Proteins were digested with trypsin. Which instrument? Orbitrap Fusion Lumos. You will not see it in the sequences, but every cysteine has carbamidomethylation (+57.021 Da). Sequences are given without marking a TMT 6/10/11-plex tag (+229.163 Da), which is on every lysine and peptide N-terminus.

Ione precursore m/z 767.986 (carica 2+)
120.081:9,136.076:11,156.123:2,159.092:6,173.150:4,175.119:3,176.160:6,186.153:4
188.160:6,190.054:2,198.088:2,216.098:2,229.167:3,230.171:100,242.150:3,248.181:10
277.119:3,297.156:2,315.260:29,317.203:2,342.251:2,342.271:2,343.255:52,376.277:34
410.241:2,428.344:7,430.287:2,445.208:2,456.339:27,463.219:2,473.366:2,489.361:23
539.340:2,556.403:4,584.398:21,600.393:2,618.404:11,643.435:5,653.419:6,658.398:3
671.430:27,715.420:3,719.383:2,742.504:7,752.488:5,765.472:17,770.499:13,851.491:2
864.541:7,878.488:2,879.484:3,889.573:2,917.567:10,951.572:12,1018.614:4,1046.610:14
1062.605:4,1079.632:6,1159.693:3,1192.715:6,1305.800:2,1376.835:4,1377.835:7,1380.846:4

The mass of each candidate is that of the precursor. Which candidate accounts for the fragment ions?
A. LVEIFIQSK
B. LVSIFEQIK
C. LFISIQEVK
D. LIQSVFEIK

Option D. The b and y ion matches total 4 for A, 6 for B, 4 for C and 16 for D.

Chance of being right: 0.99
Ions assigned: imm(F) 120.081, internal QS-H2O 198.088, internal QS 216.098, whole tag 230.171, internal IQ 242.150, internal FE 277.119, a1 315.260, b1 343.255, y1 376.277, a2 428.344, b2 456.339, internal SVFE 463.219, y2 489.361, a3 556.403, b3 584.398, y3-H2O 600.393, y3 618.404, a4 643.435, b4-H2O 653.419, b4 671.430, a5 742.504, b5-H2O 752.488, y4 765.472, b5 770.499, y5 864.541, a6 889.573, b6 917.567, y6 951.572, a7 1018.614, b7 1046.610, y7-NH3 1062.605, y7 1079.632, b8 1159.693, y8 1192.715
Likely co-fragmented peptide: SLLDGYYWSAPPPYLGNR, 3+, precursor 766.73. Ions: y1 175.119, b2 430.287, b4 658.398, b5 715.420, y6 719.383, b6 878.488